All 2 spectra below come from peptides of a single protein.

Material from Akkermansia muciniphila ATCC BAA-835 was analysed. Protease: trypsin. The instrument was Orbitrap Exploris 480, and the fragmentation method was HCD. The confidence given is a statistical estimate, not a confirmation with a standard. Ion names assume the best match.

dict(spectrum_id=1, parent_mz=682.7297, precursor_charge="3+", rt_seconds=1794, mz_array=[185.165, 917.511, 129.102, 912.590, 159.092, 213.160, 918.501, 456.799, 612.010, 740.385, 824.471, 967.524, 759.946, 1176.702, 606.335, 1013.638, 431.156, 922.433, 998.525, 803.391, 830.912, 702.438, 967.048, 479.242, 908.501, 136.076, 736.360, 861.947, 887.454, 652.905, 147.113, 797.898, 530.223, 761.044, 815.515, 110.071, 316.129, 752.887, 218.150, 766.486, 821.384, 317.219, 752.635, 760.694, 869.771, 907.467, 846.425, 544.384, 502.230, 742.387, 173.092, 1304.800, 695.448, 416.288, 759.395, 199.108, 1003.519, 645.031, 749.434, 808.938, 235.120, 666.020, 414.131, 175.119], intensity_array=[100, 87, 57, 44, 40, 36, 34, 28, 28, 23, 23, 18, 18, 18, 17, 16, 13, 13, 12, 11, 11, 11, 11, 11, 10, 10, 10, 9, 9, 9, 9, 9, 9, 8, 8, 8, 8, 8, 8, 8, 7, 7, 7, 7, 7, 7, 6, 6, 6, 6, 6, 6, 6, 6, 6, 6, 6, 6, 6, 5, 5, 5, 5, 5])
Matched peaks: y1 +K 147.11, y2 +A 218.15, y3 +V 317.22, y4 +V 416.29, y5 +K 544.38, y9 912.59, y9(2+) 456.80, y10 +T 1013.64, y11 +Y 1176.70, y12 +K 1304.80, y12(2+) 652.91, y13(2+) +V 702.44, y14(2+) +D 759.95, y15(2+) +E 824.47, y16(2+) +W 917.51, y16(3+) 612.01, y17(2+) +V 967.05, y17(3+) 645.03, b2 +LV 213.16, y1-18 129.10, y16-18(2+) 908.50, a2 185.17, internal TP 199.11, internal WE 316.13, internal WED 431.16, internal VWED 530.22, imm. Y 136.08, imm. W 159.09
Peptide call: LVWEDVKYTPGTLKVVAK
Assignment confidence: very high, 99%

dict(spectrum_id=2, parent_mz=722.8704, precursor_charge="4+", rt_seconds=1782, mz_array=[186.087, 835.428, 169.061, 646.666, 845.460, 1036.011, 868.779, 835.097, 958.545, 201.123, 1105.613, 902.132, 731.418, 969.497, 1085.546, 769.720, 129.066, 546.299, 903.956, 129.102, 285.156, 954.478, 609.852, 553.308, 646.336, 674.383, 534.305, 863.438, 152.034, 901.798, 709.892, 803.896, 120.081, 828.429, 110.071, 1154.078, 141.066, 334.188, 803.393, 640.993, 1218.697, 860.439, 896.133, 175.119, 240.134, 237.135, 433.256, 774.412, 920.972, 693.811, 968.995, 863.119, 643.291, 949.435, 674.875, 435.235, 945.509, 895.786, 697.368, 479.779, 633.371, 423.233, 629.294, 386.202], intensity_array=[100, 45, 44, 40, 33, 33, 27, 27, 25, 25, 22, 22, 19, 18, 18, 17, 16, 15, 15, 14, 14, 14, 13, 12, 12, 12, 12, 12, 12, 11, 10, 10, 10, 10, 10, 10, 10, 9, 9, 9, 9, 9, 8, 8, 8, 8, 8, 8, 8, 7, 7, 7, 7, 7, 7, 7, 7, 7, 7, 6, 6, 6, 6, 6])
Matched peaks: y1 +R 175.12, y5 546.30, y7 +GK 731.42, y8 +N 845.46, y8(2+) 423.23, y9 +L 958.55, y9(2+) 479.78, y10 +F 1105.61, y10(2+) 553.31, y11 +L 1218.70, y11(2+) 609.85, y13(2+) +AE 709.89, y14(2+) +E 774.41, y16(2+) +GD 860.44, y17(2+) +S 903.96, y18(2+) +T 954.48, y19(2+) +Y 1036.01, y20(2+) +V 1085.55, y21(2+) +H 1154.08, y21(3+) 769.72, y23(3+) +PV 835.10, y24(3+) +T 868.78, y25(3+) +V 901.80, b2 +GQ 186.09, b3 +V 285.16, b4 +T 386.20, y8-17 828.43, b2-17 169.06, internal VT 201.12, internal VH 237.14, internal PVH 334.19, internal PVHV 433.26, internal TPVH 435.24, internal PVHVYT 697.37, imm. H 110.07, imm. F 120.08, y23(3+) iso1 835.43, y25(3+) iso1 902.13
Peptide call: GQVTPVHVYTSGDEAELFLNGKSQGVR
Assignment confidence: very high, 99%

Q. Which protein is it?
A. Glycoside hydrolase family 2 sugar binding (Amuc_0290, B2UMS6).

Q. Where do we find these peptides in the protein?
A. GQVTPVHVYTSGDEAELFLNGKSQGVR (798-824), LVWEDVKYTPGTLKVVAK (836-853).

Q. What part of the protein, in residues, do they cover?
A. 45 of 986 residues covered (5%).